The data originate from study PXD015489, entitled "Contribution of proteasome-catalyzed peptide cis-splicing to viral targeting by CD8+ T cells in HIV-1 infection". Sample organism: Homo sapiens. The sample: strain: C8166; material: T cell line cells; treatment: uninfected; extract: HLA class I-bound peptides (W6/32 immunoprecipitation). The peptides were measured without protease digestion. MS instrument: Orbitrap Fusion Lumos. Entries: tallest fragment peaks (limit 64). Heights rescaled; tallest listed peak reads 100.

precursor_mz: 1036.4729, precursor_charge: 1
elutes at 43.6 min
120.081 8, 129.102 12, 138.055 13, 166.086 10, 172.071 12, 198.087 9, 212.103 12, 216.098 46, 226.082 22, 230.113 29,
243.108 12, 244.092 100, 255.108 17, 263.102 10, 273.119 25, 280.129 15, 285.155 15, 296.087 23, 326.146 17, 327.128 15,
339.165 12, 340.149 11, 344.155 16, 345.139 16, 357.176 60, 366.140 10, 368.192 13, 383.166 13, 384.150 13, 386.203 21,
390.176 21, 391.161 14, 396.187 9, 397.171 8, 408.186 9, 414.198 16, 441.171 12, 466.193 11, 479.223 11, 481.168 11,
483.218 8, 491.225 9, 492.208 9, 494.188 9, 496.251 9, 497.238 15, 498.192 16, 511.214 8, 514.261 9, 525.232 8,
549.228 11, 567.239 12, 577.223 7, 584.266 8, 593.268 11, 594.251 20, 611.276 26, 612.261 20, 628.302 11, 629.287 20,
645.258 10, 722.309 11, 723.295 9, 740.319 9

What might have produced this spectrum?
NELGNTQNF
Reliability: confident

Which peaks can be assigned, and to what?
  244.092 b(2)
  357.176 b(3)
  216.098 a(2)
  611.276 b(6)-H2O
  273.119 int. GNT
  386.203 a(4)
  390.176 y(3)-H2O
  612.261 b(6)-NH3
  629.287 b(6)
  326.146 int. NTQ-H2O
  255.108 int. GNT-H2O
  344.155 int. NTQ
  414.198 b(4)
  285.155 int. LGN
  280.129 y(2)
  166.086 y(1)
  396.187 b(4)-H2O
  408.186 y(3)
  491.225 y(4)-H2O
  492.208 y(4)-NH3
  740.319 b(7)-NH3
  397.171 b(4)-NH3
  120.081 imm F
  511.214 b(5)-NH3

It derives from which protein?
Pre-rRNA-processing protein TSR1 homolog (TSR1, Q2NL82), residues 114 to 122.

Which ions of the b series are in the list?
b2, b3, b4 and b6.

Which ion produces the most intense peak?
Ion b(2) is the peak at m/z 244.092: the first 2 residues (NE), charge 1+.